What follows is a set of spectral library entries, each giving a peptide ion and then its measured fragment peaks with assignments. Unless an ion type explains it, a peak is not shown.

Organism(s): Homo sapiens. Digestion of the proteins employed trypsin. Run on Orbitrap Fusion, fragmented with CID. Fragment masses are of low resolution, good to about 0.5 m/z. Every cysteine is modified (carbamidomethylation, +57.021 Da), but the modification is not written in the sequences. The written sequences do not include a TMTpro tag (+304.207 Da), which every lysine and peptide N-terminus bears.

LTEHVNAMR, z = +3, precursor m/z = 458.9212
175.13 <4%> = y(1) / 306.13 <3%> = y(2) / 364.31 <25%> = y(6) 2+ / 377.22 <5%> = y(3) / 384.30 <12%> = b(4)-H2O 2+
393.32 <100%> = b(4) 2+ / 418.33 <4%> = b(1) / 429.13 <10%> = y(7) 2+ / 442.65 <22%> = b(5) 2+ / 453.00 <72%> = precursor-H2O 3+
491.30 <51%> = y(4) or a(2) / 519.46 <5%> = b(2) / 535.41 <13%> = b(7) 2+ / 590.32 <34%> = y(5) / 591.32 <12%> = y(5) isotope
648.42 <29%> = b(3) / 649.38 <9%> = b(3) isotope / 727.41 <3%> = y(6) / 785.42 <3%> = b(4)
Confidence: confident, 99%

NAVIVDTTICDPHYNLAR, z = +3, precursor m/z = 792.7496
387.28 <16%> = y(6) 2+ / 435.84 <97%> = y(7) 2+ / 473.24 <27%> = y(4) / 490.31 <12%> = b(2) / 573.41 <21%> = y(9) 2+
589.42 <51%> = b(3) / 590.38 <12%> = b(3) isotope / 607.43 <25%> = b(9)-H2O 2+ / 630.00 <21%> = y(10) 2+ or y(16) 3+ / 636.39 <52%> = y(5)
637.40 <14%> = y(5) isotope / 680.52 <16%> = y(11) 2+ / 702.50 <73%> = b(4) / 703.46 <26%> = b(4) isotope / 731.14 <38%> = y(12) 2+
801.50 <23%> = b(5) / 870.57 <100%> = y(7) / 871.50 <58%> = y(7) isotope / 916.67 <33%> = b(6) / 917.63 <16%> = b(6) isotope
952.66 <29%> = b(14) 2+ / 985.52 <33%> = y(8) / 986.54 <17%> = y(8) isotope / 1009.76 <12%> = b(15) 2+ / 1017.54 <12%> = b(7)
1066.30 <19%> = b(16) 2+ / 1101.79 <47%> = b(17) 2+ / 1118.66 <16%> = b(8) / 1145.58 <87%> = y(9) / 1146.58 <56%> = y(9) isotope
1258.58 <31%> = y(10) / 1259.53 <18%> = y(10) isotope / 1359.65 <9%> = y(11) / 1506.81 <46%> = b(11) / 1507.80 <31%> = b(11) isotope
Confidence: confident, 99%

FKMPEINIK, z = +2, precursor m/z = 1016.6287
451.31 <44%> = y(1) / 564.44 <24%> = y(2) / 565.29 <3%> = y(2) isotope / 678.53 <44%> = y(3) / 679.45 <5%> = y(3) isotope
735.14 <23%> = b(7) 2+ / 791.60 <49%> = y(4) / 792.57 <7%> = y(4) isotope / 856.59 <6%> = a(2) / 884.68 <100%> = b(2)
885.65 <21%> = b(2) isotope / 902.69 <6%> = y(5)-H2O / 987.72 <27%> = a(3) / 1000.77 <5%> = y(6)-NH3 / 1007.89 <44%> = precursor-H2O 2+
1148.81 <36%> = y(7) / 1149.75 <11%> = y(7) isotope / 1241.76 <31%> = b(5) / 1242.76 <9%> = b(5) isotope / 1326.88 <8%> = a(6)
1354.94 <41%> = b(6) / 1355.95 <16%> = b(6) isotope / 1469.01 <37%> = b(7) / 1469.88 <10%> = b(7) isotope / 1554.03 <5%> = a(8)
1581.06 <22%> = y(8) / 1582.01 <77%> = b(8) / 1583.10 <24%> = b(8) isotope
Confidence: probable, 95%

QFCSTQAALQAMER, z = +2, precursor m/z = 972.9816
433.31 <53%> = b(1) / 580.40 <22%> = b(2) / 634.38 <22%> = y(5) / 740.47 <26%> = b(3) / 747.43 <44%> = y(6)
818.45 <42%> = y(7) / 827.53 <28%> = b(4) / 889.43 <44%> = y(8) / 890.43 <26%> = y(8) isotope / 963.89 <100%> = precursor-H2O 2+
1017.54 <25%> = y(9) / 1038.66 <24%> = b(6)-H2O / 1056.53 <47%> = b(6) / 1118.63 <40%> = y(10) / 1119.60 <27%> = y(10) isotope
1127.64 <66%> = b(7) / 1198.68 <57%> = b(8) / 1205.67 <57%> = y(11) / 1311.74 <39%> = b(9) / 1365.72 <51%> = y(12)
1366.75 <20%> = y(12) isotope / 1439.81 <30%> = b(10) / 1512.77 <98%> = y(13) / 1513.84 <41%> = y(13) isotope / 1770.93 <30%> = b(13)
Confidence: confident, 99%

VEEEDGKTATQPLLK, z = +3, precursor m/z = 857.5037
404.36 <12%> = b(1) / 451.32 <21%> = y(1) / 533.33 <7%> = b(2) / 564.37 <8%> = y(2) / 698.51 <13%> = b(7) 2+
774.57 <71%> = y(4) / 775.61 <35%> = y(4) isotope / 784.55 <24%> = b(9) 2+ / 833.18 <58%> = y(10) 2+ / 834.98 <45%> = b(10) 2+
885.62 <13%> = y(5)-NH3 / 899.27 <100%> = b(11) 2+ / 902.64 <13%> = y(5) / 906.47 <48%> = b(5) / 907.51 <17%> = b(5) isotope
947.76 <21%> = b(12) 2+ / 955.04 <10%> = y(12) 2+ / 1003.85 <26%> = y(6) or b(13) 2+ / 1060.93 <24%> = b(14) 2+ / 1074.84 <11%> = y(7)
1075.86 <7%> = y(7) isotope / 1084.27 <22%> = y(14) 2+
Confidence: confident, 99%